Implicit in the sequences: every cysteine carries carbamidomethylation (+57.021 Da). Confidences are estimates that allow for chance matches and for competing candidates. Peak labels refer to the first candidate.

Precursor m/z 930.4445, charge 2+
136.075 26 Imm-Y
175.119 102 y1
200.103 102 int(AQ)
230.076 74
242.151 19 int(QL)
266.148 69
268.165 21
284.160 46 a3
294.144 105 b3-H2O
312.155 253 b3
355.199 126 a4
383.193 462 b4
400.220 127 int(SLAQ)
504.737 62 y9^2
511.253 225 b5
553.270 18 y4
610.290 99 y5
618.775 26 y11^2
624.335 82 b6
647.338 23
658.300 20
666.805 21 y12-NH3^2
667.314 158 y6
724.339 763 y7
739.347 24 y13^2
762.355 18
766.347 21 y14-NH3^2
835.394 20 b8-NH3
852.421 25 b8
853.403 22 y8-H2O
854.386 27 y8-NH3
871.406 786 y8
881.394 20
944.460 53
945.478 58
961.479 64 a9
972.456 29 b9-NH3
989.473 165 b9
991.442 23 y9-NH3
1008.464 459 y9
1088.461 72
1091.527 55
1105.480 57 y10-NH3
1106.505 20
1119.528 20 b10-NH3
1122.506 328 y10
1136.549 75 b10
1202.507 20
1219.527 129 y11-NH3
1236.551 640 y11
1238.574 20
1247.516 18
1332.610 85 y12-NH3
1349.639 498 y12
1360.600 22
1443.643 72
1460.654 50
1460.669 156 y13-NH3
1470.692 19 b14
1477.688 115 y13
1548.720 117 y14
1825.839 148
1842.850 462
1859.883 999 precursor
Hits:
* [Gln->pyro-Glu]-QSLAQLNNHFGGGYNTR (prob. 99%)
Mods: cyclisation to pyroglutamate on the N-terminus
Monoisotopic mass: 1858.8711 Da
Precursor error: +1.8 ppm
Intensity explained: 85%
Bonds covered: 13 of 16
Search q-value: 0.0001
Taxon: Trichoplusia ni
Precursor neutral mass: 1858.874 Da
Residues the ladder does not order: Q1-L3, N15-T16

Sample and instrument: The study covers Spodoptera frugiperda and Trichoplusia ni. Experimental condition: strain: High Five; material: cells; extract: tryptic peptides, high pH reversed-phase prefractionated; method: MaxQuant Andromeda peak list, HCD FTMS. Digestion enzyme: trypsin. Processing: isotope clusters collapsed and converted to charge 1; other peaks left as measured.